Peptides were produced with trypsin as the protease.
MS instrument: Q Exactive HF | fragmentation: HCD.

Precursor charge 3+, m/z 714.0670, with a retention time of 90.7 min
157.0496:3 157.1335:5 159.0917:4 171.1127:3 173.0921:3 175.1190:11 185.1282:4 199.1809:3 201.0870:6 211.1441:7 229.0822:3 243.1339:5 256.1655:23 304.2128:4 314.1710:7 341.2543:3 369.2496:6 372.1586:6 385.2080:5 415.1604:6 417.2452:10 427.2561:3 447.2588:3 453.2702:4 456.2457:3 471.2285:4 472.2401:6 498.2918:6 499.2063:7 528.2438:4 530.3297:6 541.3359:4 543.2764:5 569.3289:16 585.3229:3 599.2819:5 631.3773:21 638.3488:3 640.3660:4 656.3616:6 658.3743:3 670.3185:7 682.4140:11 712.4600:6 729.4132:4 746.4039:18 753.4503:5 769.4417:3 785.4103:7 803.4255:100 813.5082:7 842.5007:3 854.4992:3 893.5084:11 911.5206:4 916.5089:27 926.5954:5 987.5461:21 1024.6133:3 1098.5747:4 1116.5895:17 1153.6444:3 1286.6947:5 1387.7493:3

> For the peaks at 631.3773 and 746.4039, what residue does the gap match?
Subtraction gives 115.0266, which matches the residue mass of aspartate (D) (115.0269).

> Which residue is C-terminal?
Arginine (R)

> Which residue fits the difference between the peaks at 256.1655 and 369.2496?
The match is leucine or isoleucine (L/I): gap 113.0841, residue mass 113.0841.

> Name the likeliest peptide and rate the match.
AALLEAIATGIEALGDTLIER
Conf.: high, 99%

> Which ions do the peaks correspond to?
175.1190: y1; 417.2452: y3; 530.3297: y4; 631.3773: y5; 746.4039: y6; 803.4255: y7; 916.5089: y8; 987.5461: y9; 1116.5895: y10; 1286.6947: y12; 1387.7493: y13; 256.1655: b3; 369.2496: b4; 498.2918: b5; 569.3289: b6; 682.4140: b7; 753.4503: b8; 854.4992: b9; 911.5206: b10; 1153.6444: b12; 785.4103: y7-H2O; 1098.5747: y10-H2O; 893.5084: b10-H2O; 341.2543: a4; 541.3359: a6; 157.1335: int AL-CO; 171.1127: int GI; 173.0921: int AT; 185.1282: int AL; 201.0870: int EA; 243.1339: int LE; 314.1710: int LEA; 385.2080: int EAIA; 427.2561: int ALLE

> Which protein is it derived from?
2,5-dioxovalerate dehydrogenase (H16_B0130, Q0K4Y8), residues 67 to 87.